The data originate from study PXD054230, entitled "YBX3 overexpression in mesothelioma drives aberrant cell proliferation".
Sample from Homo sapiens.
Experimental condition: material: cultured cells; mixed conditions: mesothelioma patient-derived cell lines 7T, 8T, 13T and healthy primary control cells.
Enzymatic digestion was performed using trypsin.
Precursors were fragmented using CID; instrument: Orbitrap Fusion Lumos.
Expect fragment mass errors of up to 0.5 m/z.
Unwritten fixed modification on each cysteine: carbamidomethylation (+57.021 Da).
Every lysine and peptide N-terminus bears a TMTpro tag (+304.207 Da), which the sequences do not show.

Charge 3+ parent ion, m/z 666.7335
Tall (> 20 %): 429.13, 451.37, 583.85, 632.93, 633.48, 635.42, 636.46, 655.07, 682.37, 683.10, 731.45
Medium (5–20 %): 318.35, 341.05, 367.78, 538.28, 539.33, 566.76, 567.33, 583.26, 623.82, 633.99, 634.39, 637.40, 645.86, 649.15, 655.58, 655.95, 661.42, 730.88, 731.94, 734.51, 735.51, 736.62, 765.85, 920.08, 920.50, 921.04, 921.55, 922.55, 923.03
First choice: SFTGGLGQLVVPSK (probable)
Modifications: only the fixed ones; Formula: C79[13C]14H154N18[15N]4O25; Calculated monoisotopic mass: 1997.1807 Da; Error: -1.0 ppm; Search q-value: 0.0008; Protein match: TSC22 domain family protein 4 (TSC22D4, Q9Y3Q8); Position in protein: 165-178; Protein's organism: Homo sapiens
Explained peaks: y3^2 (318.35), y4^2 (367.78), y1 (451.37), y2 (538.28), b2 (539.33), y8^2 (566.76), b9^2 (583.26), b10^2 (632.93), y3 (635.42), y3+i (636.46), b11^2 (682.37), b12^2 or y12^2 (730.88), y4 (734.51)